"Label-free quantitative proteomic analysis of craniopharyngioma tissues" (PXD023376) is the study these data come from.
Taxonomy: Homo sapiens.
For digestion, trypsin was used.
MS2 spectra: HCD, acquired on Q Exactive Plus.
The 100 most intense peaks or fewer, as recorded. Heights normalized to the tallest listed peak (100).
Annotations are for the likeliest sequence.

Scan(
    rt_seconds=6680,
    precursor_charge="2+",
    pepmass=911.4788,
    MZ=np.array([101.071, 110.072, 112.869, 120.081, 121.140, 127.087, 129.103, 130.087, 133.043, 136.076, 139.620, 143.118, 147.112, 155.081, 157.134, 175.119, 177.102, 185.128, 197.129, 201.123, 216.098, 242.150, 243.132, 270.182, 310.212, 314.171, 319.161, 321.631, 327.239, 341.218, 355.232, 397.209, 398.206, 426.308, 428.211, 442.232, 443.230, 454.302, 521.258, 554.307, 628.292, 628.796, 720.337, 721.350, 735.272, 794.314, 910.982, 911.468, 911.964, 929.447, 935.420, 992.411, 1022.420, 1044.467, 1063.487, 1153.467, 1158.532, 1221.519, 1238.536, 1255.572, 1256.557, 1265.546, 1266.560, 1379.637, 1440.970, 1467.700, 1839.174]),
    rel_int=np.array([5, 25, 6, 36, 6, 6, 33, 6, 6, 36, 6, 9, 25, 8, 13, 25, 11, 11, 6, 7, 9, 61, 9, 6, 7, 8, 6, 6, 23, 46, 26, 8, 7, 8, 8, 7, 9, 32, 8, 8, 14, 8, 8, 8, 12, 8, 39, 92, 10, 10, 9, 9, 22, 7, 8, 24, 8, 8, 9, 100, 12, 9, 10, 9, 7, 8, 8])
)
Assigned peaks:
* 147.11 = y1+
* 929.45 = y8+
* 1044.47 = y9+
* 1158.53 = y10+
* 1255.57 = y11+
* 628.29 = y11++
* 1467.70 = y13+
* 185.13 = b2+
* 242.15 = b3+
* 355.23 = b4+
* 454.30 = b5+
* 129.10 = y1-H2O+
* 130.09 = y1-NH3+
* 1238.54 = y11-NH3+
* 157.13 = a2+
* 327.24 = a4+
* 426.31 = a5+
* 270.18 = int. GIV
* 310.21 = int. VIP
* 341.22 = int. AGIV
* 110.07 = imm H
* 133.04 = imm C(cam)
* 628.80 = y11++ isotope
Assignment: LAGIVIPNDGLC[Carbamidomethyl]HLDSK
Estimated confidence: confident
PTMs: carbamidomethylation on C12
Molecular formula: C79H132N22O25S
Monoisotopic mass: 1820.9455 Da
Matched intensity: 46%
Bonds covered: 9 of 16
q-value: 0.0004
From protein: Integrin beta-6 (ITGB6, P18564)
Precursor neutral mass: 1820.943 Da
Order taken from the database: L1-A2, G10-S16